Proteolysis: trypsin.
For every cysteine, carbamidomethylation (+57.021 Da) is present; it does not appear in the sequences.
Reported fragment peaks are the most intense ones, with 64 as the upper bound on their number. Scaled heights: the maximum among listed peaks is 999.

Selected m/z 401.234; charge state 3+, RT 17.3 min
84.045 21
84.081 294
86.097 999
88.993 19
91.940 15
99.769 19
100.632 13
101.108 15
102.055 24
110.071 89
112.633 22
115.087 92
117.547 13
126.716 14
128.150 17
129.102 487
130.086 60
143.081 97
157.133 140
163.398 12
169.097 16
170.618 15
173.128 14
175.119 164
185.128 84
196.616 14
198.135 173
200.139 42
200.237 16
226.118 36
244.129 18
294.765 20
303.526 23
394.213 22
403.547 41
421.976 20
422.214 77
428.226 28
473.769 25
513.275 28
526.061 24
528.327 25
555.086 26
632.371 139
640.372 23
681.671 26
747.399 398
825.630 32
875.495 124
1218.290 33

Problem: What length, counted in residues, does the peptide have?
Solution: Residue count: 11.

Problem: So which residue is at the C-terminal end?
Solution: R (arginine).

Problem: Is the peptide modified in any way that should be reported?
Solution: No.

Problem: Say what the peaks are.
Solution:
- 86.097: immonium L/I
- 747.399: y6
- 84.081: immonium K-NH3
- 175.119: y1
- 157.133: a2
- 632.371: y5
- 875.495: y7
- 143.081: int AA
- 115.087: int AA-CO
- 185.128: b2
- 200.139: y3-NH3++
- 473.769: y8++
- 102.055: immonium E
- 84.045: immonium E-H2O
- 244.129: int KD
- 101.108: immonium K

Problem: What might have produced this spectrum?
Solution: IAAAKDESIKR
P(correct): 99%